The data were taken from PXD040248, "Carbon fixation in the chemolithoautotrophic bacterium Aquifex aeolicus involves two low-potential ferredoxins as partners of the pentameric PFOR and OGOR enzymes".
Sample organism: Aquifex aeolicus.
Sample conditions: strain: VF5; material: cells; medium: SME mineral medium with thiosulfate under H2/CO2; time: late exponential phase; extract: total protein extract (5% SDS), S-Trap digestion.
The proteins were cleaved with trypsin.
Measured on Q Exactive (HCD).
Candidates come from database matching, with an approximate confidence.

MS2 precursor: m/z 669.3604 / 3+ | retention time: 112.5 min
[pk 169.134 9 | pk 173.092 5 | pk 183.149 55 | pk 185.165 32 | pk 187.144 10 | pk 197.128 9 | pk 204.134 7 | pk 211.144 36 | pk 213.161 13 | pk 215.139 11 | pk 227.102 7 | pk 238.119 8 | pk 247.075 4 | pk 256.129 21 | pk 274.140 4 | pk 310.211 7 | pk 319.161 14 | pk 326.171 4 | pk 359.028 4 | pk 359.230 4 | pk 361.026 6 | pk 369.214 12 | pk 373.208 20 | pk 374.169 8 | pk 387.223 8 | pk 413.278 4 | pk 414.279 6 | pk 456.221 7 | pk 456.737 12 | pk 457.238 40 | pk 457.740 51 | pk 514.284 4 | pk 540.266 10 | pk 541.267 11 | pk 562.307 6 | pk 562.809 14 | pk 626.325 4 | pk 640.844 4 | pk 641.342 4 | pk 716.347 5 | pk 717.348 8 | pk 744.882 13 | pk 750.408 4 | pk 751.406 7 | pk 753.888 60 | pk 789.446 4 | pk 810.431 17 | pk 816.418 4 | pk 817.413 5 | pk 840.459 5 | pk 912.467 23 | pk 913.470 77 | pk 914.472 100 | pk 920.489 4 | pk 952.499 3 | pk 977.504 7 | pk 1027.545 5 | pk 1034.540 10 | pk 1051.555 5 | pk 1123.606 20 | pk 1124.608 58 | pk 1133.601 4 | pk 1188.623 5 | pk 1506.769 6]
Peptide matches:
- ATTIIPEFVGHTIAVHN(deam)GK (near certain, 98%)
Chemical formula: C91H144N24O27
Intensity explained: 23%
Backbone bonds with an ion: 12 of 18
Source protein: Small ribosomal subunit protein uS19 (rpsS, O66435)
Residues: 129-147
Protein's organism: Aquifex aeolicus
Stretches of unproven order: A1-T2, P6-E7, G10-H11, T12-I13, A14-V15, G18-K19
Peak annotations: 173.092 (b2+), 204.134 (y2+), 256.129 (b3-H2O+), 274.140 (b3+), 319.161 (y3+), 359.230 (a4+), 369.214 (b4-H2O+), 374.169 (int. PEF), 387.223 (b4+), 456.221 (y4+), 626.325 (y6+), 640.844 (y12++), 641.342 (y12++ M+1), 744.882 (y14-H2O++), 753.888 (y14++), 810.431 (y15++), 840.459 (y8+), 1034.540 (y10+), 1133.601 (y11+), 1506.769 (y14+)